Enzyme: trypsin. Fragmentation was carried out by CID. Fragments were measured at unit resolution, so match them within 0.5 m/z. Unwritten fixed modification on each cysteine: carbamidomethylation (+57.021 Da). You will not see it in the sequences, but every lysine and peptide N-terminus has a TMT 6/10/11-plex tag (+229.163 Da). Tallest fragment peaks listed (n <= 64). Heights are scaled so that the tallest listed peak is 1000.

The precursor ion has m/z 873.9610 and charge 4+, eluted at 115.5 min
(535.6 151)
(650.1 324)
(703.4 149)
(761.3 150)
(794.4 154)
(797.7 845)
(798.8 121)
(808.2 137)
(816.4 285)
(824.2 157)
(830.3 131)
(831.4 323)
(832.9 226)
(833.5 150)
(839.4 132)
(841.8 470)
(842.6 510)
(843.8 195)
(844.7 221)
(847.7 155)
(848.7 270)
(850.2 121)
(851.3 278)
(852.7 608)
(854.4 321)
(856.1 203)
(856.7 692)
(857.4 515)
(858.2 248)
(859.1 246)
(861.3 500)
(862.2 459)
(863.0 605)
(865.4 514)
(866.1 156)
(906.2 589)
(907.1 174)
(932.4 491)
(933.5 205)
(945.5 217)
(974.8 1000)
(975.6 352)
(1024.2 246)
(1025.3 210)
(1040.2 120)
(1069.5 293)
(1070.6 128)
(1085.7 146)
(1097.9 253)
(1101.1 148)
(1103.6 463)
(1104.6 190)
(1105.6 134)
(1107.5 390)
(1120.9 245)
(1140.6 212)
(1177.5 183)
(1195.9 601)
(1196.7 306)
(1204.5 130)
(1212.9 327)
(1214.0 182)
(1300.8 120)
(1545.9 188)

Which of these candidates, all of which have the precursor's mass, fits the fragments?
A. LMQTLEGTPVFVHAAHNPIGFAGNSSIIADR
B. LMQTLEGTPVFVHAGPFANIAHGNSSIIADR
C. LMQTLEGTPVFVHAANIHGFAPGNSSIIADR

The answer is LMQTLEGTPVFVHAGPFANIAHGNSSIIADR, option B.

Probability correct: 0.99
Assignments: 761.3 y7; 932.4 y9; 1069.5 y10; 1140.6 y11; 974.8 y19(2+); 650.1 y19(3+); 1024.2 y20(2+); 1097.9 y21(2+); 1195.9 y23(2+); 797.7 y23(3+); 831.4 y24(3+); 850.2 y25(3+); 703.4 b4; 816.4 b5; 945.5 b6; 1103.6 b8; 1545.9 b12; 1120.9 b19(2+); 1177.5 b20(2+); 1212.9 b21(2+); 1085.7 b8-18; 1300.8 b23-18(2+); 841.8 y16(2+) or b13(2+); 906.2 y18(2+) or b15(2+); 933.5 y9 13C; 1070.6 y10 13C; 1104.6 b8 13C